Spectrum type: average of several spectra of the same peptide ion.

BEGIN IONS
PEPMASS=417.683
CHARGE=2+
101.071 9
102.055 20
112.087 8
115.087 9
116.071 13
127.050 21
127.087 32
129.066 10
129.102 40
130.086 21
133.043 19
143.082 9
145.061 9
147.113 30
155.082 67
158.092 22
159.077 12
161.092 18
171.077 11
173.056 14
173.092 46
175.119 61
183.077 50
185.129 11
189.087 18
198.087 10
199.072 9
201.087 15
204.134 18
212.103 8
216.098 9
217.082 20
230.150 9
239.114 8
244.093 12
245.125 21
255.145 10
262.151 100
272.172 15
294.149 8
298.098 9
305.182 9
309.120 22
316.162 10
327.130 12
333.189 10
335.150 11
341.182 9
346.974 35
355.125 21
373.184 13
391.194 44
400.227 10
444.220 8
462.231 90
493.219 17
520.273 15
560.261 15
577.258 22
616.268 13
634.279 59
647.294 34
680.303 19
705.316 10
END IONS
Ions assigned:
| m/z | ion |
|---|---|
| 175.119 | y1 +R |
| 262.151 | y2 +S |
| 391.194 | y3 +E |
| 462.231 | y4 +A |
| 577.258 | y5 +D |
| 634.279 | y6 +G |
| 705.316 | y7 +A |
| 201.087 | b2 +EA |
| 158.092 | y1-NH3 |
| 245.125 | y2-NH3 |
| 373.184 | y3-H2O |
| 444.220 | y4-H2O |
| 616.268 | y6-H2O |
| 183.077 | b2-H2O |
| 355.125 | b4-H2O |
| 102.055 | a1 |
| 173.092 | a2 |
| 101.071 | internal AG-CO |
| 129.066 | internal AG |
| 145.061 | internal GD-CO |
| 173.056 | internal GD |
| 189.087 | internal ES-CO |
| 199.072 | internal ES-H2O |
| 217.082 | internal ES |
| 244.093 | internal AGD |
| 112.087 | R-NH3 immonium |
Candidate: EAGDAESR
Match confidence: 99%
Next best: none close
Mods: none | Bond coverage: 7 of 7 | Protein: 14-3-3 protein sigma (SFN, P31947) | Order not fixed by the main ion series: none

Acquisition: The sample comes from Homo sapiens. Acquired with HCD fragmentation.